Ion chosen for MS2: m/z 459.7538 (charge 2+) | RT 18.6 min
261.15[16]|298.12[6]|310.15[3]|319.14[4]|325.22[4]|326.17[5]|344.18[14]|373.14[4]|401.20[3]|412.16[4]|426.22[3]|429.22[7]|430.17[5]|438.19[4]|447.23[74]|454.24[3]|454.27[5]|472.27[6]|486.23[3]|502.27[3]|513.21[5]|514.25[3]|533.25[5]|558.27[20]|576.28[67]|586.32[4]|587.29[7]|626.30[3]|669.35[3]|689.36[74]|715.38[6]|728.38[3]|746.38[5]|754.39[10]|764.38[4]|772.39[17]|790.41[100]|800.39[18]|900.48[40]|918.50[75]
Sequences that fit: {"KTIEWGGK": 0.99}
Mods: none | Calculated monoisotopic mass: 917.4971 Da | Intensity explained: 78% | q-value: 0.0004 | Source protein: Polyribonucleotide nucleotidyltransferase (pnp, B8GWZ0) | Position in protein: 7-14 | Organism: Caulobacter vibrioides | Neutral mass: 917.493 Da
Assigned peaks:
261.15[16] <y3>|298.12[6] <?>|310.15[3] <?>|319.14[4] <?>|325.22[4] <b3-18>|326.17[5] <?>|344.18[14] <int(TIE)>|373.14[4] <?>|401.20[3] <?>|412.16[4] <?>|426.22[3] <?>|429.22[7] <y4-18>|430.17[5] <int(EWGG)>|438.19[4] <?>|447.23[74] <y4>|454.24[3] <?>|454.27[5] <b4-18>|472.27[6] <b4>|486.23[3] <int(IEWG)>|502.27[3] <?>|513.21[5] <?>|514.25[3] <?>|533.25[5] <?>|558.27[20] <y5-18>|576.28[67] <y5>|586.32[4] <?>|587.29[7] <?>|626.30[3] <?>|669.35[3] <?>|689.36[74] <y6>|715.38[6] <b6>|728.38[3] <?>|746.38[5] <?>|754.39[10] <b7-18>|764.38[4] <?>|772.39[17] <b7>|790.41[100] <y7>|800.39[18] <?>|900.48[40] <?>|918.50[75] <p>

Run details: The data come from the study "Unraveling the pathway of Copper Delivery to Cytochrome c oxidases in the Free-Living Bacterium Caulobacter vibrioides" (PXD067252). The biological source of the sample is Caulobacter vibrioides NA1000. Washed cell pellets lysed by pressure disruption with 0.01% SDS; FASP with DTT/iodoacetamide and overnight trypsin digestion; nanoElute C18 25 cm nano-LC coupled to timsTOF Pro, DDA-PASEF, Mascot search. Recorded for this sample: strain: NA1000; material: whole cells. Digestion enzyme: trypsin. Spectrometer: timsTOF Pro.